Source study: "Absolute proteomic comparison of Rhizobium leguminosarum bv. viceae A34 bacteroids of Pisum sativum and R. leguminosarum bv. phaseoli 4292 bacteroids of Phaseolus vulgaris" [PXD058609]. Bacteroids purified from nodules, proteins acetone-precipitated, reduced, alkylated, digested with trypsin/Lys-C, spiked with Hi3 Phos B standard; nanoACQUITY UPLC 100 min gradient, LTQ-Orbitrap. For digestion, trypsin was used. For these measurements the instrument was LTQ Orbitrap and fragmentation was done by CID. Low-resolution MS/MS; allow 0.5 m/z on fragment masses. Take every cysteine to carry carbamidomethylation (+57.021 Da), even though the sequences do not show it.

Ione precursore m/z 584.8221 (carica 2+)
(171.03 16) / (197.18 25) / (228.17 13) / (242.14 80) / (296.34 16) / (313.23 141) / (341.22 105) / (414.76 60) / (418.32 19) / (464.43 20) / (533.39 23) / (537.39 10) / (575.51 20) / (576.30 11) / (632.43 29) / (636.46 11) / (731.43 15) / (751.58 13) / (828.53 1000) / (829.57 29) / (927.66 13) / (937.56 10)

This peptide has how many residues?
Number of residues: 12.

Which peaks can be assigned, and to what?
828.53 y8, 313.23 a4, 341.22 b4, 242.14 b3, 414.76 y8(2+), 632.43 y6, 829.57 y8 isotope, 533.39 y5, 464.43 y9(2+), 418.32 y4, 751.58 b8, 636.46 b7, 537.39 b6, 937.56 b10

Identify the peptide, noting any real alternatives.
#1 IGAVPVVDGEGR (confidence 0.99)

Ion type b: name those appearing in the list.
b3, b4, b6, b7, b8 and b10.

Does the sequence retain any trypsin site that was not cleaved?
None present.

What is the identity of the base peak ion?
Ion: y8. m/z: 828.53. Corresponds to the last 8 residues (PVVDGEGR), charge 1+.

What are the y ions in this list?
y4, y5, y6, y8 and y9.